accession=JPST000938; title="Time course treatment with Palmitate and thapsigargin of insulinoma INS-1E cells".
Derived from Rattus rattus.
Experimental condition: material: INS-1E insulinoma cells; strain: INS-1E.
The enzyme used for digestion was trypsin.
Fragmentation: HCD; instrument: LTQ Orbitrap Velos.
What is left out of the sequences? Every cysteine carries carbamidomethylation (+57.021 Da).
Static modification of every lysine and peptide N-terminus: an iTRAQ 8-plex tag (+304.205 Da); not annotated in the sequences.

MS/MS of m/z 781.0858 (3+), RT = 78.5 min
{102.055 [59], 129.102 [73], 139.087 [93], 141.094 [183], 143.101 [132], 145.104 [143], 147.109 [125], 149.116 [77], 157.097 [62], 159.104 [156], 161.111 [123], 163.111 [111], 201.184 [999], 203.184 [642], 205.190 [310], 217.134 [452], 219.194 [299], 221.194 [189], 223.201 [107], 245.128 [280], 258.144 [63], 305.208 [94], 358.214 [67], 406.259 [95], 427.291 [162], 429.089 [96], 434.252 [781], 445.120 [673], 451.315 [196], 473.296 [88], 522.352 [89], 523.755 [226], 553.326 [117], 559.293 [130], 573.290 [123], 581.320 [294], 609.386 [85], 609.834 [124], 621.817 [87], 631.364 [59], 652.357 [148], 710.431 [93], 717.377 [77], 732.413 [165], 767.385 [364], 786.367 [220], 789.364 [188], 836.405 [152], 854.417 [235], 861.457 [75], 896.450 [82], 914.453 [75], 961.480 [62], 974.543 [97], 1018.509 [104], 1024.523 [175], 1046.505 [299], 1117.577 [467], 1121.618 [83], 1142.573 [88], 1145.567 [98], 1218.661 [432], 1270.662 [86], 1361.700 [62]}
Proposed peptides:
#1 EFADSLGVPFLETSAK with a sodium ion in place of a proton (+21.982 Da); the site is not settled, 90%
Ions assigned: 451.315 [y1] | 522.352 [y2] | 609.386 [y3] | 710.431 [y4] | 861.457 [y5] | 974.543 [y6] | 1121.618 [y7] | 1218.661 [y8] | 609.834 [y8++] | 434.252 [b1] | 581.320 [b2] | 652.357 [b3] | 767.385 [b4] | 854.417 [b5] | 1024.523 [b7] | 836.405 [b5-H2O] | 406.259 [a1] | 553.326 [a2] | 258.144 [SLG internal] | 358.214 [PFL internal] | 102.055 [immonium E] | 305.208 [intact tag]